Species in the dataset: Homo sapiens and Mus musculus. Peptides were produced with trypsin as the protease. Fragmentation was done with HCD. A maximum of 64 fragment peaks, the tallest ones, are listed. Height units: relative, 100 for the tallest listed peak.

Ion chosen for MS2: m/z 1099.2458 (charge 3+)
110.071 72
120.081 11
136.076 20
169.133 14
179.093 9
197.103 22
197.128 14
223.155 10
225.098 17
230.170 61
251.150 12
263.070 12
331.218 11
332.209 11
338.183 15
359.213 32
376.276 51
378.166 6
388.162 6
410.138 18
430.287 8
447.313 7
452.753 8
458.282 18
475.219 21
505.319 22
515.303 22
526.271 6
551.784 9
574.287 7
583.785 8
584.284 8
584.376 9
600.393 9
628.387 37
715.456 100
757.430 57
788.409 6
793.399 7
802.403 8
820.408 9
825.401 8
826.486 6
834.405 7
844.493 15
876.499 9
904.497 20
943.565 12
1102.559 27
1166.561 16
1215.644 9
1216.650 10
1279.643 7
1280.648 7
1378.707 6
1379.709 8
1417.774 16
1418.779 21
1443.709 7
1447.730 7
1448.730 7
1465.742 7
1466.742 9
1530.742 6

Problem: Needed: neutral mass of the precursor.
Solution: (m/z − 1.00728) × 3 = 3294.716 Da.

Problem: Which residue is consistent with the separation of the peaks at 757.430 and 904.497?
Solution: Gap: 147.067 | Match: phenylalanine (F) | Residue mass: 147.068

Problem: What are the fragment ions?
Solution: 110.071 (Imm-H), 120.081 (Imm-F), 136.076 (Imm-Y), 169.133 (VP-CO internal), 197.103 (SH-CO internal), 197.128 (VP internal), 223.155 (HL-CO internal), 225.098 (SH internal), 230.170 (tag ion), 251.150 (HL internal), 263.070 (M(+15.99)D internal), 331.218 (a_1), 338.183 (SHL internal), 359.213 (b_1), 376.276 (y_1), 378.166 (VYD internal), 388.162 (YSH internal), 410.138 (FM(+15.99)D internal), 430.287 (a_2), 458.282 (b_2), 475.219 (PVYD internal), 505.319 (y_2), 515.303 (b_3), 574.287 (PVYDV internal), 600.393 (y_3-H2O), 628.387 (b_4), 715.456 (y_4), 757.430 (b_5), 826.486 (y_5-H2O), 844.493 (y_5), 876.499 (a_6), 904.497 (b_6), 943.565 (y_6), 1102.559 (b_8-CH4SO), 1166.561 (b_8), 1215.644 (b_9-CH4SO), 1216.650 (b_9-CH4SO isotope), 1279.643 (b_9), 1280.648 (b_9 isotope), 1378.707 (b_10-CH4SO), 1379.709 (b_10-CH4SO isotope), 1417.774 (y_10), 1418.779 (y_10 isotope), 1465.742 (b_11-CH4SO), 1466.742 (b_11-CH4SO isotope)

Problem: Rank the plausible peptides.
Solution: {"(+229.16)-EVGIEFM(+15.99)DLYSHLVPVYDVEPLEK(+229.16)": "near certain, 99%"}

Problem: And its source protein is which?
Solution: Pre-mRNA-processing-splicing factor 8 (PRPF8, Q6P2Q9, Homo sapiens), residues 893 to 916 (not unique: other genes encoding it, 1).